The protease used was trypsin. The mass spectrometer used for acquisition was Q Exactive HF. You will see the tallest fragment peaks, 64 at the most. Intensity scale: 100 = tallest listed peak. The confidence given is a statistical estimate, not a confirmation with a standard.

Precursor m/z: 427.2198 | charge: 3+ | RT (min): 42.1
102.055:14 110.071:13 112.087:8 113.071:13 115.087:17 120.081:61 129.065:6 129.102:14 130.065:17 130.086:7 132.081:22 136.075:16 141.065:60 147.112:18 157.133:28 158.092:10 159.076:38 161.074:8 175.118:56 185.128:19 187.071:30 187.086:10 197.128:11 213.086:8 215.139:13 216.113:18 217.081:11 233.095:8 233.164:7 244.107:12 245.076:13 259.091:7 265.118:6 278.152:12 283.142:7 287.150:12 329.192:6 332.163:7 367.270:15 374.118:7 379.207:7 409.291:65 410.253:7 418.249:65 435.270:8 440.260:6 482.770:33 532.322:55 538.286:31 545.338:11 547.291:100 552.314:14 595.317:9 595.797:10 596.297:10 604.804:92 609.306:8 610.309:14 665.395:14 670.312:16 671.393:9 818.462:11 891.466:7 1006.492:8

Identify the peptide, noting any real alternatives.
ADEEFRPFIR
Confidence: high, 99%
Other contenders: none

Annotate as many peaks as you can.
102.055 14 imm E
110.071 13 unknown
112.087 8 imm R-NH3
113.071 13 unknown
115.087 17 unknown
120.081 61 imm F
129.065 6 unknown
129.102 14 unknown
130.065 17 unknown
130.086 7 unknown
132.081 22 unknown
136.075 16 unknown
141.065 60 unknown
147.112 18 unknown
157.133 28 unknown
158.092 10 y1-NH3
159.076 38 a2
161.074 8 unknown
175.118 56 y1
185.128 19 unknown
187.071 30 b2
187.086 10 unknown
197.128 11 unknown
213.086 8 unknown
215.139 13 unknown
216.113 18 unknown
217.081 11 int. DE-CO
233.095 8 unknown
233.164 7 unknown
244.107 12 unknown
245.076 13 int. DE
259.091 7 int. EE
265.118 6 unknown
278.152 12 unknown
283.142 7 unknown
287.150 12 unknown
329.192 6 unknown
332.163 7 unknown
367.270 15 unknown
374.118 7 int. DEE
379.207 7 unknown
409.291 65 unknown
410.253 7 unknown
418.249 65 y6^2
435.270 8 y3
440.260 6 unknown
482.770 33 y7^2
532.322 55 y4
538.286 31 y8-H2O^2
545.338 11 unknown
547.291 100 y8^2
552.314 14 unknown
595.317 9 unknown
595.797 10 y9-H2O^2
596.297 10 y9-NH3^2
604.804 92 y9^2
609.306 8 unknown
610.309 14 unknown
665.395 14 unknown
670.312 16 unknown
671.393 9 y5-NH3
818.462 11 y6-NH3
891.466 7 unknown
1006.492 8 unknown